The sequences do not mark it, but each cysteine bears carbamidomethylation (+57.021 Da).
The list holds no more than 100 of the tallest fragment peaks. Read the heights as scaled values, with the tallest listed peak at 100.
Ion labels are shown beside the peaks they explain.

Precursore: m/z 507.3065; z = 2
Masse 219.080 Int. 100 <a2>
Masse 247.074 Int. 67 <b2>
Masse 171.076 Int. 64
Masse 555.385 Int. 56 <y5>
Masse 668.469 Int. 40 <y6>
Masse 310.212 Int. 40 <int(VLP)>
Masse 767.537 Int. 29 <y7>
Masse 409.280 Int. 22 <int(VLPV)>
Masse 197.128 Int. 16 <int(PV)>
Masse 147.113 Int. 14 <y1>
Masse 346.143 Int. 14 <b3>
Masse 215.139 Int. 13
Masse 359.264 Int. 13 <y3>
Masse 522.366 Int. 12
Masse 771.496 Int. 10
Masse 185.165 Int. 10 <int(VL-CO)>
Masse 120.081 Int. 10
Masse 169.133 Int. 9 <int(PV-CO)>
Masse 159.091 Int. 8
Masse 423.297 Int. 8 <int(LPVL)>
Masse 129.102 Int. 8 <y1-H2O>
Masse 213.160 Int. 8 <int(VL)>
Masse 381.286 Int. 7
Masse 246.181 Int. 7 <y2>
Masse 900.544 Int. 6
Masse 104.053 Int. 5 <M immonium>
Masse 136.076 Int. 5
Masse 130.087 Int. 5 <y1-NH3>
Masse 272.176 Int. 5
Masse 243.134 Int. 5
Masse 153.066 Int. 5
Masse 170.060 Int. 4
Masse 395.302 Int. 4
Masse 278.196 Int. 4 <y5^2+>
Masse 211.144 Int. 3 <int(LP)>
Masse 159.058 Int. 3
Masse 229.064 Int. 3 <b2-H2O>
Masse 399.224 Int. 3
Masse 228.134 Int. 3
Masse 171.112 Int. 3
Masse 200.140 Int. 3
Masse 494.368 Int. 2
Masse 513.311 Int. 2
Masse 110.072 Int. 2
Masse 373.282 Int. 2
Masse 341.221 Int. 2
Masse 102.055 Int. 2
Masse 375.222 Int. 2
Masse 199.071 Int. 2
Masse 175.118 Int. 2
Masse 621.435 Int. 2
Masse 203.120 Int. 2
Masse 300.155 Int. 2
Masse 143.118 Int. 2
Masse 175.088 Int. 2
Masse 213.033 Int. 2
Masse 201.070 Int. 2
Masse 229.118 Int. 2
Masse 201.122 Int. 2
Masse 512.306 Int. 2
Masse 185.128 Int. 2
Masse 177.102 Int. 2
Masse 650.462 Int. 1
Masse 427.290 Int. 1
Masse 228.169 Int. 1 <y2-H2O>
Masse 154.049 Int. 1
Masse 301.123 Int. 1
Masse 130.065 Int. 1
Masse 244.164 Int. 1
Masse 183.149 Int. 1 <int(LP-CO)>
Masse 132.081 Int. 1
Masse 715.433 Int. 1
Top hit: DMVLPVLVK, 99%
PTMs: none
Chemical formula: C47H84N10O12S
Error: -0.6 ppm
Intensity explained: 68%
Cleavages seen: 6 of 8
Protein: Titin isoform X1 (ttn.2, A0AC58GHF7)
Protein positions: 25158-25166
Species: Danio rerio
Measured neutral mass: 1012.598 Da
Order not shown by the fragments: D1-M2, P5-V6

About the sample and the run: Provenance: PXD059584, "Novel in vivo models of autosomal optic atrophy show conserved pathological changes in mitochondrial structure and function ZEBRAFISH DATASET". The sample was taken from Danio rerio. Experimental condition: material: larval heads. Cleavage enzyme: trypsin. Data acquired on Q Exactive. Fragment peaks have been charge-reduced to 1+ wherever their charge could be determined.